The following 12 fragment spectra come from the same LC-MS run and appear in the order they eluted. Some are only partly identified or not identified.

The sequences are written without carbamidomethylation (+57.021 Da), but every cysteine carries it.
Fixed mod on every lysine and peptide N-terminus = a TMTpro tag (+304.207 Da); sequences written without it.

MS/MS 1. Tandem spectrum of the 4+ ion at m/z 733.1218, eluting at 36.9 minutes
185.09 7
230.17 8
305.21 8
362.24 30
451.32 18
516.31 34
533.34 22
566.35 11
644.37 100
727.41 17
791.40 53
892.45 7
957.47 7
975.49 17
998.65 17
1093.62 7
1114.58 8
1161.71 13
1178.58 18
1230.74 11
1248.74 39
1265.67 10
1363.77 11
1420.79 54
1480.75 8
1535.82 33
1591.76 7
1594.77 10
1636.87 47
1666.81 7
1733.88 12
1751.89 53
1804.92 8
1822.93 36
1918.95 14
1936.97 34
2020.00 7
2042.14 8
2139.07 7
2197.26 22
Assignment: GPGQM[Oxidation]TTNADTDGDSYKDK (confidence 99%)
Elemental formula: C104[13C]21H200N26[15N]6O45S
Interpreted peaks:
* 305.21 = tag ion
* 362.24 = b(1)
* 451.32 = y(1)
* 516.31 = b(3)
* 566.35 = y(2)
* 644.37 = b(4)
* 727.41 = b(5)-CH4SO
* 791.40 = b(5)
* 892.45 = b(6)
* 975.49 = b(7)-H2O
* 998.65 = y(3)
* 1114.58 = b(9)-CH4SO
* 1161.71 = y(4)
* 1178.58 = b(9)
* 1230.74 = y(5)-H2O
* 1248.74 = y(5)
* 1363.77 = y(6)
* 1420.79 = y(7)
* 1535.82 = y(8)
* 1636.87 = y(9)
* 1733.88 = y(10)-H2O
* 1751.89 = y(10)
* 1804.92 = y(11)-H2O
* 1822.93 = y(11)
* 1918.95 = y(12)-H2O
* 1936.97 = y(12)
* 2020.00 = y(13)-H2O
* 2139.07 = y(14)

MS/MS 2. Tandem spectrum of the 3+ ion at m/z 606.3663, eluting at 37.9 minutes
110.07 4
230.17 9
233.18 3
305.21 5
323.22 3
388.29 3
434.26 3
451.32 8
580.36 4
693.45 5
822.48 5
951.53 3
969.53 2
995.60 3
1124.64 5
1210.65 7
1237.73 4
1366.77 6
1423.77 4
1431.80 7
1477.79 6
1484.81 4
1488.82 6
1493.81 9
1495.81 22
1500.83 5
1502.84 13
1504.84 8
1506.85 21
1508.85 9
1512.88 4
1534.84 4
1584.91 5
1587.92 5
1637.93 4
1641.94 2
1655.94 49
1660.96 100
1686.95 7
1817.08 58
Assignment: EKEELEK (confidence 65%); else EKEEIEK (confidence 25%)
Interpreted peaks, taking the likeliest candidate:
* 305.21 = tag ion
* 434.26 = b(1)
* 451.32 = y(1)
* 580.36 = y(2)
* 693.45 = y(3)
* 822.48 = y(4)
* 951.53 = y(5)
* 995.60 = b(3)
* 1124.64 = b(4)
* 1237.73 = b(5)
* 1366.77 = b(6)
* 1817.08 = precursor

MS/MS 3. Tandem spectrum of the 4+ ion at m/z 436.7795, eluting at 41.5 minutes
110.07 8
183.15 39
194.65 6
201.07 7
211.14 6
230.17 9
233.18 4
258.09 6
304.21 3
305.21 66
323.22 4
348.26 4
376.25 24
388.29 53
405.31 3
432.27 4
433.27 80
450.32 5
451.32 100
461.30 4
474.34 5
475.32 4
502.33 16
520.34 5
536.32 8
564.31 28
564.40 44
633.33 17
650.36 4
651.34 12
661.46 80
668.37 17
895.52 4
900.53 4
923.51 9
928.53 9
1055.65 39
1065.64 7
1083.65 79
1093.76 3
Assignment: AGMSKPIK (confidence 99%)
Elemental formula: C60[13C]21H141N13[15N]6O19S
Interpreted peaks:
* 183.15 = PI-CO internal
* 211.14 = PI internal
* 305.21 = tag ion
* 348.26 = a(1)
* 376.25 = b(1)
* 433.27 = b(2)
* 451.32 = y(1)
* 502.33 = SK-H2O internal
* 520.34 = SK internal
* 536.32 = a(3)
* 564.31 = b(3)
* 564.40 = y(2)
* 633.33 = b(4)-H2O
* 651.34 = b(4)
* 661.46 = y(3)
* 1055.65 = a(5)
* 1065.64 = b(5)-H2O
* 1083.65 = b(5)
* 1093.76 = y(4)

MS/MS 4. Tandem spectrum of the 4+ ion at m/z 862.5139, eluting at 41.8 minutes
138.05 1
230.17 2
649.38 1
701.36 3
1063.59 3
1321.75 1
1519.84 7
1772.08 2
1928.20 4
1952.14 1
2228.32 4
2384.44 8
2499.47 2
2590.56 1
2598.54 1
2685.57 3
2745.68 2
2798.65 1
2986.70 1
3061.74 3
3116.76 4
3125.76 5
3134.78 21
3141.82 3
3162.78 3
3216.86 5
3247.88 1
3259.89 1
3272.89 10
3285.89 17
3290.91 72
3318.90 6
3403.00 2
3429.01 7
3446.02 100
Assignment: SSVALSVDKKPTSTKPSSSAPR (confidence 90%)
Elemental formula: C126[13C]28H264N32[15N]8O46
Interpreted peaks:
* 649.38 = b(4)
* 701.36 = y(7)
* 1063.59 = b(8)
* 1321.75 = y(10)
* 1519.84 = y(12)
* 1928.20 = b(10)
* 1952.14 = y(13)
* 2384.44 = y(14)
* 2499.47 = y(15)
* 2598.54 = y(16)
* 2685.57 = y(17)
* 2798.65 = y(18)

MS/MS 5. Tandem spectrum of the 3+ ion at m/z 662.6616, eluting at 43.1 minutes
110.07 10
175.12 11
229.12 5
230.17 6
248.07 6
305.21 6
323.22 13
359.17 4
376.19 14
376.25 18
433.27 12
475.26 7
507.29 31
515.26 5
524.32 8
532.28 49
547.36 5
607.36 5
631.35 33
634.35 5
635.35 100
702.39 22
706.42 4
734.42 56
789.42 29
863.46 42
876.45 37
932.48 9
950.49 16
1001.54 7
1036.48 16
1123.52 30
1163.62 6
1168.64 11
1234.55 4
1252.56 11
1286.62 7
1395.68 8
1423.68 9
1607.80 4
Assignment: AMQVESCSSAVGVSNR (confidence 99%)
Elemental formula: C73[13C]7H137N23[15N]2O29S2
Interpreted peaks:
* 175.12 = y(1)
* 229.12 = VE internal
* 248.07 = SC internal
* 305.21 = tag ion
* 359.17 = y(3)-NH3
* 376.19 = y(3)
* 376.25 = b(1)
* 475.26 = y(4)
* 507.29 = b(2)
* 515.26 = y(5)-NH3
* 532.28 = y(5)
* 607.36 = a(3)
* 631.35 = y(6)
* 635.35 = b(3)
* 702.39 = y(7)
* 706.42 = a(4)
* 734.42 = b(4)
* 789.42 = y(8)
* 863.46 = b(5)
* 876.45 = y(9)
* 932.48 = b(6)-H2O
* 950.49 = b(6)
* 1036.48 = y(10)
* 1123.52 = y(11)
* 1234.55 = y(12)-H2O
* 1252.56 = y(12)

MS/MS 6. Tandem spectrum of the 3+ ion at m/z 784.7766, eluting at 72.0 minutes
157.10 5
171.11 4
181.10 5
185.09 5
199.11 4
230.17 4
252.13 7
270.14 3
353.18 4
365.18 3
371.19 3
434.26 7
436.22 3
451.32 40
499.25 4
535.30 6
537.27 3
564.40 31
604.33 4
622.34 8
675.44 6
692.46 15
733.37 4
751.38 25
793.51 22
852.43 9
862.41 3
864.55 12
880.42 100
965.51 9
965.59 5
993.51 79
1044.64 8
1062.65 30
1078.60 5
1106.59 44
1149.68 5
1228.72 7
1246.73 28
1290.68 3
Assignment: ETSEELLPSPTATQIK (confidence 99%)
Elemental formula: C91[13C]14H176N20[15N]4O35
Interpreted peaks:
* 157.10 = PS-CO internal
* 171.11 = PT-CO internal
* 181.10 = PT-H2O internal
* 185.09 = PS internal
* 199.11 = PT internal
* 252.13 = PTA-H2O internal
* 270.14 = PTA internal
* 371.19 = PTAT internal
* 434.26 = b(1)
* 451.32 = y(1)
* 499.25 = PTATQ internal
* 535.30 = b(2)
* 564.40 = y(2)
* 604.33 = b(3)-H2O
* 622.34 = b(3)
* 675.44 = y(3)-NH3
* 692.46 = y(3)
* 733.37 = b(4)-H2O
* 751.38 = b(4)
* 793.51 = y(4)
* 852.43 = a(5)
* 862.41 = b(5)-H2O
* 864.55 = y(5)
* 880.42 = b(5)
* 965.51 = a(6)
* 965.59 = y(6)
* 993.51 = b(6)
* 1044.64 = y(7)-H2O
* 1062.65 = y(7)
* 1078.60 = a(7)
* 1106.59 = b(7)
* 1149.68 = y(8)
* 1228.72 = y(9)-H2O
* 1246.73 = y(9)
* 1290.68 = b(9)

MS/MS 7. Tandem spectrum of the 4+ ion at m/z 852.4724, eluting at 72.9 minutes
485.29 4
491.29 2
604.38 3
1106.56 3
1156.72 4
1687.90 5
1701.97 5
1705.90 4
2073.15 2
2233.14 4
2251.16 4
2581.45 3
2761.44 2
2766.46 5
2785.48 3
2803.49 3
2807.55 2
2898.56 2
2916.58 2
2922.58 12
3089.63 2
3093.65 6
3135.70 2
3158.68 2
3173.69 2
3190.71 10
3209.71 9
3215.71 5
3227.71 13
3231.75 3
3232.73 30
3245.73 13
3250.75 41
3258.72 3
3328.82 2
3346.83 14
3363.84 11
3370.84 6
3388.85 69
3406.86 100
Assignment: WLPVSLRPVYADAAGTALPAARPEDGRPR (confidence 90%)
Elemental formula: C147[13C]7H245N43[15N]2O42
Interpreted peaks:
* 485.29 = y(4)
* 491.29 = b(1)
* 604.38 = b(2)
* 1156.72 = b(7)
* 1687.90 = y(17)-H2O
* 1701.97 = b(12)
* 1705.90 = y(17)
* 2073.15 = b(17)
* 2233.14 = y(22)-H2O
* 2251.16 = y(22)
* 2581.45 = b(22)
* 2785.48 = y(27)-H2O
* 2803.49 = y(27)
* 2807.55 = b(24)
* 2898.56 = y(28)-H2O
* 2916.58 = y(28)
* 2922.58 = b(25)
* 3135.70 = b(27)
* 3215.71 = b(28)-NH3
* 3232.73 = b(28)
* 3406.86 = precursor

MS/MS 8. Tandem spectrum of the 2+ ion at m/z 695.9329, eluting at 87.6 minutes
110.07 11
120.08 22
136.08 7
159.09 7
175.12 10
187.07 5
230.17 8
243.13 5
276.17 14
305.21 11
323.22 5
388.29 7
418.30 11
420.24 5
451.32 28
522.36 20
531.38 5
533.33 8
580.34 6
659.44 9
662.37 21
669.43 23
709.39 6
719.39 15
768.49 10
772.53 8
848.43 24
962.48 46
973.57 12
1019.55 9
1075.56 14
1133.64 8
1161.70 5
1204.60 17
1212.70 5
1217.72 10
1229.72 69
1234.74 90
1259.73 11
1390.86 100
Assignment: IIQLLTETR (confidence 90%)
Elemental formula: C56[13C]7H112N14[15N]2O18
Interpreted peaks:
* 175.12 = y(1)
* 276.17 = y(2)
* 305.21 = tag ion
* 418.30 = b(1)
* 531.38 = b(2)
* 659.44 = b(3)
* 772.53 = b(4)
* 973.57 = y(8)
* 1390.86 = precursor

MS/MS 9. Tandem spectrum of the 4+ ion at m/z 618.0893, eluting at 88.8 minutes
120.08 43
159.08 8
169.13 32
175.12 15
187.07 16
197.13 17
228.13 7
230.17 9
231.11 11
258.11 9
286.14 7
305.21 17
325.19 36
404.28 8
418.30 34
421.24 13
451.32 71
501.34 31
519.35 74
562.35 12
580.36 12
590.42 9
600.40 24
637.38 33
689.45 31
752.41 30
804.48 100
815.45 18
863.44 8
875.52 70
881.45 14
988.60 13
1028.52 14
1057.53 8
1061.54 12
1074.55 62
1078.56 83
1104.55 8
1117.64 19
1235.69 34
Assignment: LTVADALEPVQFEDGEK (confidence 99%)
Elemental formula: C98[13C]14H179N21[15N]4O36
Interpreted peaks:
* 120.08 = F immonium
* 159.08 = AD-CO internal
* 169.13 = PV-CO internal
* 187.07 = AD internal
* 197.13 = PV internal
* 228.13 = VQ internal
* 258.11 = ADA internal
* 286.14 = VAD internal
* 305.21 = tag ion
* 325.19 = PVQ internal
* 418.30 = b(1)
* 451.32 = y(1)
* 501.34 = b(2)-H2O
* 519.35 = b(2)
* 562.35 = y(2)-H2O
* 580.36 = y(2)
* 590.42 = a(3)
* 600.40 = b(3)-H2O
* 637.38 = y(3)
* 689.45 = b(4)
* 752.41 = y(4)
* 804.48 = b(5)
* 863.44 = y(5)-H2O
* 875.52 = b(6)
* 881.45 = y(5)
* 988.60 = b(7)
* 1028.52 = y(6)
* 1117.64 = b(8)

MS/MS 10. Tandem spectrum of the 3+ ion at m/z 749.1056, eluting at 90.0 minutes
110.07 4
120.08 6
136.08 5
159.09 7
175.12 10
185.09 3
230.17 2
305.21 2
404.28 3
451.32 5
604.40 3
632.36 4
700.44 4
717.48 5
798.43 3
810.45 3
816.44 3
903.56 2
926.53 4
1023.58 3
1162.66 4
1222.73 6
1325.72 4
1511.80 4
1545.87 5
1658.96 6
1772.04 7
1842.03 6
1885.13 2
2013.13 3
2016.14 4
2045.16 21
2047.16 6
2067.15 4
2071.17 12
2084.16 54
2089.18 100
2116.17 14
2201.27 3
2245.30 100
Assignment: VVTLWYRPPELLLGER (confidence 99%)
Elemental formula: C100[13C]7H170N24[15N]2O26
Interpreted peaks:
* 136.08 = Y immonium
* 159.09 = W immonium
* 175.12 = y(1)
* 305.21 = tag ion
* 404.28 = b(1)
* 604.40 = b(3)
* 700.44 = y(6)
* 717.48 = b(4)
* 903.56 = b(5)
* 926.53 = y(8)
* 1023.58 = y(9)
* 1162.66 = y(10)-NH3
* 1222.73 = b(7)
* 1325.72 = y(11)-NH3
* 1511.80 = y(12)-NH3
* 1545.87 = b(10)
* 1658.96 = b(11)
* 1772.04 = b(12)
* 1842.03 = y(15)
* 1885.13 = b(13)
* 2245.30 = precursor

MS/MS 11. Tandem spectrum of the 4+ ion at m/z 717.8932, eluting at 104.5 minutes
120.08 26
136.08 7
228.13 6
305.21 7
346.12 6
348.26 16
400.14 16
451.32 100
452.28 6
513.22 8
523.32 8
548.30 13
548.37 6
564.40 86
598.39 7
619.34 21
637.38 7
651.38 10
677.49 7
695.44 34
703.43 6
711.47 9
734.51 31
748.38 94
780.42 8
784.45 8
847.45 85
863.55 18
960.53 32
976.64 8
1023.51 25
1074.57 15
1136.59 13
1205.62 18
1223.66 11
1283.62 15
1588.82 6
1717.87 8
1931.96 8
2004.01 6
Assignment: NEAEVINMSEELTQLEGILK (confidence 99%)
Elemental formula: C112[13C]14H212N26[15N]4O42S
Interpreted peaks:
* 228.13 = IN internal
* 305.21 = tag ion
* 346.12 = SEE internal
* 451.32 = y(1)
* 548.30 = b(2)
* 564.40 = y(2)
* 619.34 = b(3)
* 677.49 = y(3)
* 734.51 = y(4)
* 748.38 = b(4)
* 847.45 = b(5)
* 863.55 = y(5)
* 960.53 = b(6)
* 976.64 = y(6)
* 1074.57 = b(7)
* 1205.62 = b(8)

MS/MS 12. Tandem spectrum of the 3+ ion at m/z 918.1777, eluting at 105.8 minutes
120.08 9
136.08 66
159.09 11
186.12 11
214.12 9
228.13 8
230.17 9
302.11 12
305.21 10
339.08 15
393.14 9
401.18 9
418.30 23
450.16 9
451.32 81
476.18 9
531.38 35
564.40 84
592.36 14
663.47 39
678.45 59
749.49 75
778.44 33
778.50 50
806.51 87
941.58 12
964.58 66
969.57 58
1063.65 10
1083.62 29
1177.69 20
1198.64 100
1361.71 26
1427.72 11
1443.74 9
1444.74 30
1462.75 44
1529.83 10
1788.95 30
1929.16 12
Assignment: LLFAGYNDYTINVWDVLK (confidence 99%)
Elemental formula: C119[13C]14H200N24[15N]4O34
Interpreted peaks:
* 120.08 = F immonium
* 136.08 = Y immonium
* 159.09 = W immonium
* 186.12 = NV-CO internal
* 214.12 = NV internal
* 228.13 = IN internal
* 302.11 = WD internal
* 305.21 = tag ion
* 393.14 = YND internal
* 401.18 = VWD internal
* 418.30 = b(1)
* 450.16 = GYND internal
* 451.32 = y(1)
* 531.38 = b(2)
* 564.40 = y(2)
* 663.47 = y(3)
* 678.45 = b(3)
* 749.49 = b(4)
* 778.50 = y(4)
* 806.51 = b(5)
* 941.58 = a(6)
* 964.58 = y(5)
* 969.57 = b(6)
* 1063.65 = y(6)
* 1083.62 = b(7)
* 1177.69 = y(7)
* 1198.64 = b(8)
* 1361.71 = b(9)
* 1444.74 = b(10)-H2O
* 1462.75 = b(10)
* 1788.95 = b(13)

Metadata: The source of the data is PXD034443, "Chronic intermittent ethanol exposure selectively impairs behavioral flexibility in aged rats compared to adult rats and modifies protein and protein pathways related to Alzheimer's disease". This sample is of Rattus norvegicus origin. Cleavage enzyme: trypsin. Instrument: Q Exactive HF.